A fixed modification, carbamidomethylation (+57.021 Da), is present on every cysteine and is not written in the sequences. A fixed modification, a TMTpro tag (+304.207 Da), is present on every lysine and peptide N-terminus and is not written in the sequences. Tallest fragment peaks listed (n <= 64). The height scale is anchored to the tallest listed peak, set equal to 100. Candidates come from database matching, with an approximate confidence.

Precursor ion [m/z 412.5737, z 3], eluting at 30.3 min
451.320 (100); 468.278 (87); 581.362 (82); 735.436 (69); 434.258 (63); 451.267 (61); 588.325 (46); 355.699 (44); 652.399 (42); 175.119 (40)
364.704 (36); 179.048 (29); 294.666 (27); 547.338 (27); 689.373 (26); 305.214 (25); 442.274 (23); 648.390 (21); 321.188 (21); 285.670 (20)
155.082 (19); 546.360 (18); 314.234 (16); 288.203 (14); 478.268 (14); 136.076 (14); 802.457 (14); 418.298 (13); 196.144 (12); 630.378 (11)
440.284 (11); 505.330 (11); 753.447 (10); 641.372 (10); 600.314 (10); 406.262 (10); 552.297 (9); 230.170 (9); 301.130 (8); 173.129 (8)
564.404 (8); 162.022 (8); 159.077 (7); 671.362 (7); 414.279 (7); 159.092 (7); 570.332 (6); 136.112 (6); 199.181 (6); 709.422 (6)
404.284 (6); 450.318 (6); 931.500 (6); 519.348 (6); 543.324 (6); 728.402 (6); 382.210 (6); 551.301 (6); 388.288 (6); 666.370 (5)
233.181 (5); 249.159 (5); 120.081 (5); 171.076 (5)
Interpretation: EITHYIR
Conf.: 0.99
Lower-ranked matches: none
Mods: only the fixed ones
Chemical formula: C50[13C]7H91N13[15N]2O15
Theoretical neutral mass: 1234.6995 Da
Error: -0.2 ppm
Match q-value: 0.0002
Neutral mass: 1234.699 Da
Explained peaks: 175.119 (y1); 288.203 (y2); 451.267 (y3); 588.325 (y4); 294.666 (y4^2); 689.373 (y5); 802.457 (y6); 434.258 (b1); 547.338 (b2); 648.390 (b3); 671.362 (y5-H2O); 630.378 (b3-H2O); 406.262 (a1); 519.348 (a2); 136.076 (imm(Y)); 305.214 (whole tag)

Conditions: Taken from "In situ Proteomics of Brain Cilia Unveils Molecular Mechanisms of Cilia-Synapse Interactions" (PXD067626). The sample was obtained from Mus musculus. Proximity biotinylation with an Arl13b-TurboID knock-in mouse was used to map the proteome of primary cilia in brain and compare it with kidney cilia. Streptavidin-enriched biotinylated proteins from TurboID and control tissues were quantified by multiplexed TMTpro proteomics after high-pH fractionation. Recorded for this sample: extract: streptavidin-enriched biotinylated proteins; fraction: fraction 5. Proteolytic enzyme: trypsin. Fragmentation mode: HCD.